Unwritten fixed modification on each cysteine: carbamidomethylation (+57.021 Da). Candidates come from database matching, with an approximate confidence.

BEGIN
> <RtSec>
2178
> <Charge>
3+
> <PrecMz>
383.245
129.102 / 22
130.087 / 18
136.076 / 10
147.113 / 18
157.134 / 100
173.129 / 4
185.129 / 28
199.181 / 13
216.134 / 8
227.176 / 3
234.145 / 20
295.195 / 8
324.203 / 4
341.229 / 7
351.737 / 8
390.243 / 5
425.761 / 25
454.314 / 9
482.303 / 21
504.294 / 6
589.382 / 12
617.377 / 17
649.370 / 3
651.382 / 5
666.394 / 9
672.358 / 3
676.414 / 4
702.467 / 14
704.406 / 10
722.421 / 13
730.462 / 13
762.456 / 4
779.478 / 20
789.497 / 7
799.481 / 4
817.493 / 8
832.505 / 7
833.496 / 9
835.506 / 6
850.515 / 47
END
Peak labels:
ion	m/z
y1	147.113
y2	234.145
y5	666.394
y6	779.478
y6^2	390.243
y7	850.515
y7^2	425.761
y8^2	482.303
b2	185.129
y1-H2O	129.102
y1-NH3	130.087
y2-H2O	216.134
y5-NH3	649.370
y6-NH3	762.456
y7-H2O	832.505
y7-NH3	833.496
a2	157.134
int. LI-CO	199.181
int. LI	227.176
int. AIR	341.229
int. IAIR	454.314
int. AIRY	504.294
Imm-Y	136.076
Possible identities:
  ALIAIRYLSK (0.99)
PTMs: none | Elemental formula: C54H94N14O13 | Calculated monoisotopic mass: 1146.7125 Da | Observed mass: 1146.713 Da | Residues the ladder does not order: A1-L2, R6-L8

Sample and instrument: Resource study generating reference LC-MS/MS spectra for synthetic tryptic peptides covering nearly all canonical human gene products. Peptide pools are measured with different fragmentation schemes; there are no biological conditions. Sample conditions: run type: standard. Ion dissociation was performed by HCD. No biological sample was used; the peptides were synthesised.